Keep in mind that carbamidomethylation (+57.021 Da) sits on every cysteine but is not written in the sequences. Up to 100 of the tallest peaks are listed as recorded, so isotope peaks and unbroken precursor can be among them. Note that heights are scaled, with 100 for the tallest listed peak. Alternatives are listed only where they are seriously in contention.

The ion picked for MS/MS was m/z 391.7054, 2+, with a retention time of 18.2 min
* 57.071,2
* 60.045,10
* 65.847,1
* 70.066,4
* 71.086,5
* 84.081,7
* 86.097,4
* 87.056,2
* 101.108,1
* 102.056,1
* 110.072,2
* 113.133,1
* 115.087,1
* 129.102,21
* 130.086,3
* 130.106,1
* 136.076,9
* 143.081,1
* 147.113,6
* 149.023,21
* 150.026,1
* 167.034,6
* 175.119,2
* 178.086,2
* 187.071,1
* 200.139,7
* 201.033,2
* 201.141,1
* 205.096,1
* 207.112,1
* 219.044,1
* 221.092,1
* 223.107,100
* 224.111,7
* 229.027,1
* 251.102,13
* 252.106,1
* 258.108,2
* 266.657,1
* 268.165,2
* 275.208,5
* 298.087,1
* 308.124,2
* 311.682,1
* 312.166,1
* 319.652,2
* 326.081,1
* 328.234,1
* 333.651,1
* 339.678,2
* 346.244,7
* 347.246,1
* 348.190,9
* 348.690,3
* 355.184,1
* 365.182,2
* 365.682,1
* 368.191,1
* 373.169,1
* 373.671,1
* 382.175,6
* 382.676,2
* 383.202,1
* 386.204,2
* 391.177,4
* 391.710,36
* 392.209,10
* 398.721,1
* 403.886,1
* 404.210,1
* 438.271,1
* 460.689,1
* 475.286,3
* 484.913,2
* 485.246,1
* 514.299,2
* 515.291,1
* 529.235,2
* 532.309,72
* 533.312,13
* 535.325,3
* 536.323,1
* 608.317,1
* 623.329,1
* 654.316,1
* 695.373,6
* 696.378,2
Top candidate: SYGEAKK - 0.99
PTMs: none | Elemental formula: C34H55N9O12 | Calculated monoisotopic mass: 781.3970 Da | Precursor neutral mass: 781.396 Da | Cleavage: one end was not made by the enzyme | Order not fixed by the main ion series: none
Explained peaks:
60.05 → a1
84.08 → Imm-K-NH3
101.11 → Imm-K
102.06 → Imm-E
129.10 → y1-H2O
130.09 → y1-NH3
130.11 → y1-H2O iso1
136.08 → Imm-Y
147.11 → y1
187.07 → internal-GE
200.14 → internal-AK
201.14 → internal-AK iso1
221.09 → internal-YG
223.11 → a2
224.11 → a2 iso1
251.10 → b2
252.11 → b2 iso1
258.11 → internal-GEA
266.66 → y5 2+
275.21 → y2
308.12 → b3
328.23 → y3-H2O
339.68 → y6-NH3 2+
346.24 → y3
347.25 → y3 iso1
348.19 → y6 2+
348.69 → y6 2+ iso1
386.20 → internal-GEAK
475.29 → y4
514.30 → y5-H2O
532.31 → y5
533.31 → y5 iso1
695.37 → y6
696.38 → y6 iso1

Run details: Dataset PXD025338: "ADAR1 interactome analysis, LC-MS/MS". The sample was taken from Homo sapiens. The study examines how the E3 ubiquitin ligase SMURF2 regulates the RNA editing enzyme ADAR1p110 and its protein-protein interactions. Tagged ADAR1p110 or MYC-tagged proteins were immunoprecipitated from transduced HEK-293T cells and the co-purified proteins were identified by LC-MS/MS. Peptides were generated by digestion with trypsin. Instrument and fragmentation method: Q Exactive, HCD.